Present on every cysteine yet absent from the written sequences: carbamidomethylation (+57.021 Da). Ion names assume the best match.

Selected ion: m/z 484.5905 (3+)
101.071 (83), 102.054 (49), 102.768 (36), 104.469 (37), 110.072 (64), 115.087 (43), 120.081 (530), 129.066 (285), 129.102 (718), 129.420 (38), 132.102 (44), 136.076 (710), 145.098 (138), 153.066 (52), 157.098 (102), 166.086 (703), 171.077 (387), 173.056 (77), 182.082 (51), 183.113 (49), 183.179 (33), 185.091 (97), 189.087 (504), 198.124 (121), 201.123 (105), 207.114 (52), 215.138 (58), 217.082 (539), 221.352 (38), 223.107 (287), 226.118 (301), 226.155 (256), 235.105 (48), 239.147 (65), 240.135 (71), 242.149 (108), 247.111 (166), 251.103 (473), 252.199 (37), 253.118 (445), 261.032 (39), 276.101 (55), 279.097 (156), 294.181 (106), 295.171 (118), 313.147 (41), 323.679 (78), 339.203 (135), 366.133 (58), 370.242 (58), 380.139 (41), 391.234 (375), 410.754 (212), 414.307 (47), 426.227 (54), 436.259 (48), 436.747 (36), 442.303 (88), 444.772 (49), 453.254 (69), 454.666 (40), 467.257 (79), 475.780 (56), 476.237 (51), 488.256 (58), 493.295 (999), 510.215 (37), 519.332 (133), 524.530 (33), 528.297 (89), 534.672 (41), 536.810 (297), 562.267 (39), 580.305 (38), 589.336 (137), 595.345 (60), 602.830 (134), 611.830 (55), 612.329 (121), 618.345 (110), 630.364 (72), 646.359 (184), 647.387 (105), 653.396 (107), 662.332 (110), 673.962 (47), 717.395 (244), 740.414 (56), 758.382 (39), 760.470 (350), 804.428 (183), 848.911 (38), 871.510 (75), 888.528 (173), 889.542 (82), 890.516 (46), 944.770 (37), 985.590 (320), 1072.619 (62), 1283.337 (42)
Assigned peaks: y(1) 166.09; y(2) 294.18; y(3) 391.23; y(4) 519.33; y(5) 647.39; y(6) 760.47; y(7) 888.53; y(7)++ 444.77; y(8) 985.59; y(8)++ 493.30; y(9) 1072.62; y(9)++ 536.81; y(10)++ 618.35; b(2) 217.08; y(5)-NH3 630.36; y(7)-NH3 871.51; y(7)-NH3++ 436.26; y(9)-NH3++ 528.30; a(2) 189.09; internal SP-CO 157.10; internal SP 185.09; internal PQ-CO 198.12; internal YS-CO 223.11; internal PQ 226.12; internal KP 226.16; internal QL 242.15; internal YS 251.10; internal DY 279.10; internal PQL 339.20; internal LQK 370.24; imm Q 101.07; imm F 120.08; imm Y 136.08
What it could be:
  TDYSPQLQKPKF - 99%
Formula: C67H102N16O20; Calculated monoisotopic mass: 1450.7456 Da; Mass error: +2.8 ppm; Bond coverage: 10 of 11; Protein match: Ornithine transcarbamylase, mitochondrial (OTC, P00480); Location: 343-354; Precursor neutral mass: 1450.750 Da; Order taken from the database: T1-D2

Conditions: The sample material stems from Homo sapiens. For these spectra the fragmentation method was HCD.